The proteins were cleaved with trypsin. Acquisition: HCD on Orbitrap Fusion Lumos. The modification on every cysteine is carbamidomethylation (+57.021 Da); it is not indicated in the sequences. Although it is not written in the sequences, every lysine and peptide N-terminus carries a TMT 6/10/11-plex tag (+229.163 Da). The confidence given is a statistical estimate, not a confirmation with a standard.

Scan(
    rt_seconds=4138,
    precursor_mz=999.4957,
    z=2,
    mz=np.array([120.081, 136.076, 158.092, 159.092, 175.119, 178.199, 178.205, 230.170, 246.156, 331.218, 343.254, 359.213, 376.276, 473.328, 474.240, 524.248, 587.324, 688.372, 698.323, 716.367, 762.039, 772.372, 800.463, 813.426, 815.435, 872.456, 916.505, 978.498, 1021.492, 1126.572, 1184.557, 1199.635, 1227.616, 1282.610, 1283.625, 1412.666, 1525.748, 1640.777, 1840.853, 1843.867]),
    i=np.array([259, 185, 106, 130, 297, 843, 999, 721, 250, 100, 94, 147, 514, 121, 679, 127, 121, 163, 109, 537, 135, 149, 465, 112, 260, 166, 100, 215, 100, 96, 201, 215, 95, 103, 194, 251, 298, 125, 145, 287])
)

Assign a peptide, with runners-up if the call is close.
1) EDIEVYFTGPGWEAR	high

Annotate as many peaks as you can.
| m/z | ion |
|---|---|
| 120.081 | Imm-F |
| 136.076 | Imm-Y |
| 158.092 | y1-17 |
| 159.092 | Imm-W |
| 175.119 | y1 |
| 230.170 | tag ion |
| 246.156 | y2 |
| 331.218 | a1 |
| 359.213 | b1 |
| 474.240 | b2 |
| 587.324 | b3 |
| 688.372 | a4 |
| 698.323 | y6-17 |
| 716.367 | b4 |
| 772.372 | y7 |
| 815.435 | b5 |
| 978.498 | b6 |
| 1282.610 | y11 |
| 1283.625 | b9 |

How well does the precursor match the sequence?
theoretical_mz=999.4939; error=+1.8 ppm.

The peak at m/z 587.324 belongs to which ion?
The m/z 587.324 peak is b3, meaning the first 3 residues (EDI), charge 1+.